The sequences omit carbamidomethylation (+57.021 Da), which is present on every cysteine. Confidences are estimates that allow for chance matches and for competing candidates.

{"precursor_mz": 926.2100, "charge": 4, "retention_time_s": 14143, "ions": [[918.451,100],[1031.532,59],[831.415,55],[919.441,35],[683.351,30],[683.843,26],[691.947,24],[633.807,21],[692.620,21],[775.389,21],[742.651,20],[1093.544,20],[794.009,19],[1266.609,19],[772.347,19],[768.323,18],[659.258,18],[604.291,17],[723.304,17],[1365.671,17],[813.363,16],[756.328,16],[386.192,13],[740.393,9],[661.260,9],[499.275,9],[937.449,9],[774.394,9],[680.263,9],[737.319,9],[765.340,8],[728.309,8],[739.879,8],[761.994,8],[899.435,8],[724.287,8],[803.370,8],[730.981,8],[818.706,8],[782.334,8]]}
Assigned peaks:
- y5, 604.291
- y7, 774.394
- y8, 831.415
- y9, 918.451
- y10, 1031.532
- b11, 1266.609
- b12, 1365.671
Peptide: AAIQTFQNTYQVLAVTFN[Deamidated]DTSDQIISGGIDNDIK [0.30]; or AAIQTFQNTYQVLAVTFNDTSDQ[Deamidated]IISGGIDNDIK [0.20]; or AAIQTFQNTYQVLAVTFNDTSDQIISGGIDNDIK picked at isotope +1 [0.05]; or something else [0.45]
Observed mass: 3700.811 Da

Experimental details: The material is from Homo sapiens. Sample details: material: cultured cells; medium: RPMI 1640 with 10% fetal calf serum. Proteins were subjected to digestion with trypsin. For these spectra the fragmentation method was HCD.